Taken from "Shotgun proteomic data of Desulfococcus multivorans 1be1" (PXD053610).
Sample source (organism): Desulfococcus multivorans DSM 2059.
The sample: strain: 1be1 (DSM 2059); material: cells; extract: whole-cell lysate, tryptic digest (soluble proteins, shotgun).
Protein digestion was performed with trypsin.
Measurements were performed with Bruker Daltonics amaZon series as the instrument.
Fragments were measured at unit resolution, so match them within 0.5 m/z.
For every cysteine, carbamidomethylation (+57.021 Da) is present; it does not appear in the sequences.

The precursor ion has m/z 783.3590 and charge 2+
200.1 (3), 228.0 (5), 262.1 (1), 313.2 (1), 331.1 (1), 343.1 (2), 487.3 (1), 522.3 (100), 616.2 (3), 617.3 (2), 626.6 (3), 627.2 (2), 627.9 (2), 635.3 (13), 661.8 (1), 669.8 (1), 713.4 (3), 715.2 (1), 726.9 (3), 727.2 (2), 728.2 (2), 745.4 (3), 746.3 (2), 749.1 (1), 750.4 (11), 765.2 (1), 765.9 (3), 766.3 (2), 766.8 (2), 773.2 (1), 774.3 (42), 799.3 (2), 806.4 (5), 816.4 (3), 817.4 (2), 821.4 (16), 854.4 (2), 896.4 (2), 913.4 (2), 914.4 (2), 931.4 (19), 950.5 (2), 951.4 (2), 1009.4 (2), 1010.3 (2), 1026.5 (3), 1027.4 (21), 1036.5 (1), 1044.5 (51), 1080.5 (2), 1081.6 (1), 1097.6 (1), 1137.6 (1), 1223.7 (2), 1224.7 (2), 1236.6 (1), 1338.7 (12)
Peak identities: y4 (522.3), y5 +L (635.3), y6 +D (750.4), y7 +A (821.4), y8 +E (950.5), y12 (1338.7), b6 (616.2), b7 +E (745.4), b8 +A (816.4), b9 +D (931.4), b10 +L (1044.5), b7-NH3 (728.2), b9-NH3 (914.4), b10-H2O (1026.5), b10-NH3 (1027.4), a2 (200.1), p-H2O 2+ (774.3), b7 iso1 (746.3), b8 iso1 (817.4)
Peptide: NLDSGEEADLPYDK
Posterior probability: 0.99
PTMs: none
Molecular formula: C66H100N16O28
Calculated monoisotopic mass: 1564.6893 Da
Precursor mass error: +9.0 ppm
Bond coverage: 6 of 13
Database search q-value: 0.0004
Organism: Desulfococcus multivorans
Precursor neutral mass: 1564.703 Da
Order taken from the database: N1-L2, D3-E6, P11-K14